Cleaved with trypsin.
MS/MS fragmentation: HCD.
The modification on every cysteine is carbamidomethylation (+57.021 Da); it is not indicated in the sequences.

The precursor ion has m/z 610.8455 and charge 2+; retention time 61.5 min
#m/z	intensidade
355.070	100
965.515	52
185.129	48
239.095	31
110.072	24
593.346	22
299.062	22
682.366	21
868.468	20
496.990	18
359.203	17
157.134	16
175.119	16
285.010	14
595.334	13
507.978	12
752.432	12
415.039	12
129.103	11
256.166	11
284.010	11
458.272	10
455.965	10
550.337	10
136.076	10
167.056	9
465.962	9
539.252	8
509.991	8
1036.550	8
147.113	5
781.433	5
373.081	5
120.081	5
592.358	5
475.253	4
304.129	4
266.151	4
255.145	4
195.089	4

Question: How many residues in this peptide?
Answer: A total of 12 residues.

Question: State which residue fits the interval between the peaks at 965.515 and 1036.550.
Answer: The gap equals 71.035 and corresponds to alanine (A), which has a residue mass of 71.037.

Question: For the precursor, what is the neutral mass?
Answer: 1219.676 Da, obtained as 2 × (m/z − 1.00728).

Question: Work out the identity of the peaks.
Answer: y9 = 965.515, b2 = 185.129, H immonium = 110.072, y6 = 682.366, y8 = 868.468, y3 = 359.203, a2 = 157.134, y1 = 175.119, y5 = 595.334, b3 = 256.166, y4 = 458.272, y10 = 1036.550, y7 = 781.433, b10²⁺ = 475.253, y2-NH3 = 255.145

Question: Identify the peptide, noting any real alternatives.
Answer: LAAPSVSHVSPR
Est. probability: 90%

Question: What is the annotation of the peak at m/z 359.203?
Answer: The signal at m/z 359.203 corresponds to y3, namely the last 3 residues (SPR), charge 1+.